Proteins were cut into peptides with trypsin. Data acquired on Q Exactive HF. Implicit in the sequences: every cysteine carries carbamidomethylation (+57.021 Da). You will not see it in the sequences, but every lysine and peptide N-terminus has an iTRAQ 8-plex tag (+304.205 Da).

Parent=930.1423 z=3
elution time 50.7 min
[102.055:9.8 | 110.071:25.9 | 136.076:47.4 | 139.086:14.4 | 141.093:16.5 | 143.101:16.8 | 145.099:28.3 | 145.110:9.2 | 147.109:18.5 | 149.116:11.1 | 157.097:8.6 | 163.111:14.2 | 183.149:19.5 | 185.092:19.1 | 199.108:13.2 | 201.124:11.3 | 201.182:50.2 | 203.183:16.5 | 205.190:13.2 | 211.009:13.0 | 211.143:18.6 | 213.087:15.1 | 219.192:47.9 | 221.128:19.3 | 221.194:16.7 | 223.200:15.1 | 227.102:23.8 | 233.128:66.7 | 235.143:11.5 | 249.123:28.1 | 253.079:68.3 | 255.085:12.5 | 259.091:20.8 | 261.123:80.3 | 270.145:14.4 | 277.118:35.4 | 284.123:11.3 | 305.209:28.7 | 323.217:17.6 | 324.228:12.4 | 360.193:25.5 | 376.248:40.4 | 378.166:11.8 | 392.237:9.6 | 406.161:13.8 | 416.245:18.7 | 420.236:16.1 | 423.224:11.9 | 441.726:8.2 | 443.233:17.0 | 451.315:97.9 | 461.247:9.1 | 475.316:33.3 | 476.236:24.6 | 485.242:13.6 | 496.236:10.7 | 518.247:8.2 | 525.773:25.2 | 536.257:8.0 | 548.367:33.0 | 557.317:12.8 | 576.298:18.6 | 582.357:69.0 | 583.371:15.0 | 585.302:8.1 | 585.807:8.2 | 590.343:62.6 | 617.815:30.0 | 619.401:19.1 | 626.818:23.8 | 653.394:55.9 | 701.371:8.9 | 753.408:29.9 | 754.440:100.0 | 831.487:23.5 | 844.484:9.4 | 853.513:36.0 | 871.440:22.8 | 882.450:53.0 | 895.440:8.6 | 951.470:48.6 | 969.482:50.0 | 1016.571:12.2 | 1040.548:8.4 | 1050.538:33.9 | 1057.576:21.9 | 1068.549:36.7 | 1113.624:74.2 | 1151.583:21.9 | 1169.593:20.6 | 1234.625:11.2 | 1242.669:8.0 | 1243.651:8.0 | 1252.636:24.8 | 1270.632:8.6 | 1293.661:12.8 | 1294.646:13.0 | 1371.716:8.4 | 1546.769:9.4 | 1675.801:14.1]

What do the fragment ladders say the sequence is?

In neutral form, the 3+ precursor at m/z 930.1423 has a mass of 2787.405 Da.

y ions, from the C-terminus, starting at water plus a proton (19.018):
y1 451.315: +432.297 = K(+304.21)
y2 582.357: +131.042 = M
y3 653.394: +71.037 = A
y4 754.440: +101.046 = T
y5 853.513: +99.073 = V
y6 1016.571: +163.058 = Y
y7 1113.624: +97.053 = P
y8 1242.669: +129.045 = E
y9 1371.716: +129.047 = E
MH+ - last y ion: 1416.70 = an unresolved gap

b-ion ladder, read starting at the N-terminus, from a single proton (1.007):
b1 376.248: +375.241 = A with the terminal +304.21
b2 475.316: +99.068 = V
b3 590.343: +115.027 = D
b4 753.408: +163.065 = Y
b5 882.450: +129.042 = E
b6 969.482: +87.032 = S
b7 1068.549: +99.067 = V
b8 1169.593: +101.044 = T
b9 1270.632: +101.039 = T
b 1675.801: +405.169 = an unresolved gap

b 1270.632 plus y 1371.716 differs from the neutral mass plus two protons by 147.07 = F

Peptide match AVDYESVTTFEEPYVTAMK; calc. mass 2787.414 Da.

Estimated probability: 99%
Ions assigned: imm E at 102.055; imm Y at 136.076; int(EP-28) at 199.108; int(VT) at 201.124; int(TF-28) at 221.128; int(EP) at 227.102; int(PY-28) at 233.128; int(TF) at 249.123; int(EE) at 259.091; int(PY) at 261.123; int(FE) at 277.118; int(PYV) at 360.193; b1 at 376.248; int(VDY) at 378.166; int(FEE) at 406.161; y1 at 451.315; b2 at 475.316; y7(2+) at 557.317; y2 at 582.357; b3 at 590.343; y3 at 653.394; b4 at 753.408; y4 at 754.440; y5 at 853.513; b5 at 882.450; b6-18 at 951.470; b6 at 969.482; y6 at 1016.571; a7 at 1040.548; b7-18 at 1050.538; b7 at 1068.549; y7 at 1113.624; b8-18 at 1151.583; b8 at 1169.593; y8 at 1242.669; b9-18 at 1252.636; b9 at 1270.632; y9 at 1371.716; b11 at 1546.769; b12 at 1675.801